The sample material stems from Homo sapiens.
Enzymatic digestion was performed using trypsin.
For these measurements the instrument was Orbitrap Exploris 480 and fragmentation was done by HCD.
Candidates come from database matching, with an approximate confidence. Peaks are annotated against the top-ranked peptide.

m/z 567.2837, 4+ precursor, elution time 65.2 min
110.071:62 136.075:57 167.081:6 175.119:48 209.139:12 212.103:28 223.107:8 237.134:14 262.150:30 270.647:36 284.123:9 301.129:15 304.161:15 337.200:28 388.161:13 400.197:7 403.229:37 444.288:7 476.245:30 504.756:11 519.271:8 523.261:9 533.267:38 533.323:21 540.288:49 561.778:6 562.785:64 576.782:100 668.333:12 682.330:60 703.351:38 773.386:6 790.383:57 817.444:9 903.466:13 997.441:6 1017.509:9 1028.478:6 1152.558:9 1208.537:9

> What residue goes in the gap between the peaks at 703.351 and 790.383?
The difference is 87.032, which corresponds to serine (S), residue mass 87.032.

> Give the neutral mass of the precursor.
Taking the proton mass 1.00728 off the m/z and then multiplying by 4 gives 2265.106 Da.

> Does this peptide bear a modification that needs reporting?
The answer is yes: a TMTpro tag on the N-terminus.

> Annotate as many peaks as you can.
110.071 [immonium H] | 136.075 [immonium Y] | 175.119 [y1] | 209.139 [int(HV-CO)] | 212.103 [int(PN)] | 237.134 [int(HV)] | 270.647 [y4++] | 301.129 [int(YH)] | 304.161 [y2] | 337.200 [b3++] | 388.161 [int(SYH)] | 400.197 [int(YHV)] | 403.229 [y3] | 476.245 [b5++] | 504.756 [b6++] | 523.261 [y4-NH3] | 533.267 [b7++] | 540.288 [y4] | 562.785 [p-H2O++++] | 576.782 [b8++] | 682.330 [b10++] | 703.351 [y5] | 773.386 [b12-H2O++] | 790.383 [y6] | 903.466 [y7] | 1017.509 [y8] | 1152.558 [b8]

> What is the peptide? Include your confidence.
  (+304.21)-RPDYDGGSPNLSYHVER (prob. 0.99)

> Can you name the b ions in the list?
b3, b5, b6, b7, b8 and b10.

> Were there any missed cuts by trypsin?
There are none.

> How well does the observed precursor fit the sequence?
Expected m/z 567.2848; deviation -1.9 ppm.